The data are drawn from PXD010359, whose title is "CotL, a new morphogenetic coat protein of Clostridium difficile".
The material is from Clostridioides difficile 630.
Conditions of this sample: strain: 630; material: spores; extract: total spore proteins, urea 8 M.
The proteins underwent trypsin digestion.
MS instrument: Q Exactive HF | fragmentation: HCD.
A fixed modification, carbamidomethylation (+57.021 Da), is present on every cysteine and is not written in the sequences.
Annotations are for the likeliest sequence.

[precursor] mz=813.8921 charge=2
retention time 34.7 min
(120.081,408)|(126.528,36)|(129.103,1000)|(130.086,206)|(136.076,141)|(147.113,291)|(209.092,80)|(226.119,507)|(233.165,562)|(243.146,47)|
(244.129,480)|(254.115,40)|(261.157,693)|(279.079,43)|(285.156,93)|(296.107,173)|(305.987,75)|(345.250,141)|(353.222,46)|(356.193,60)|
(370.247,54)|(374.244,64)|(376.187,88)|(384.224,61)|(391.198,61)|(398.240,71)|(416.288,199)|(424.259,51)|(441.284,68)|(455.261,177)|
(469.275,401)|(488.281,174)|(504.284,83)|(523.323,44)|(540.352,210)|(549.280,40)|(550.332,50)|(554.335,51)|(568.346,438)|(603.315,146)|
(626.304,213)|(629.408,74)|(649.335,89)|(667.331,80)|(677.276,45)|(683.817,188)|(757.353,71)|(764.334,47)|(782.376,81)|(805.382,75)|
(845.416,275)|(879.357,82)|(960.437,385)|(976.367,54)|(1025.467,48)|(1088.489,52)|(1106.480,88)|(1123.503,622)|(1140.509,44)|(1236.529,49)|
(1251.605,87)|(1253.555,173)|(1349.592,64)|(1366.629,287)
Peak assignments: 147.113 -> y1 +K, 374.244 -> y3 +IN, 488.281 -> y4 +N, 603.315 -> y5 +D, 845.416 -> y7 +NQ, 960.437 -> y8 +D, 1123.503 -> y9 +Y, 1251.605 -> y10 +K, 626.304 -> y10^2, 757.353 -> y12^2 +FD, 261.157 -> b2 +LF, 376.187 -> b3 +D, 504.284 -> b4 +K, 782.376 -> b6 +YD, 1253.555 -> b10, 1366.629 -> b11 +I, 683.817 -> b11^2, 129.103 -> y1-H2O, 130.086 -> y1-NH3, 244.129 -> y2-NH3, 1106.480 -> y9-NH3, 243.146 -> b2-H2O, 649.335 -> b5-H2O, 1236.529 -> b10-NH3, 1349.592 -> b11-NH3, 233.165 -> a2, 805.382 -> precursor-NH3^2, 391.198 -> int FDK, 120.081 -> Imm-F, 136.076 -> Imm-Y
Candidate: LFDKYDNQDNINK
How sure: confident, 99%
Mods: none | Elemental formula: C71H107N19O25 | Theoretical neutral mass: 1625.7686 Da | Bond coverage: 11 of 12 | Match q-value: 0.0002 | Organism: Clostridioides difficile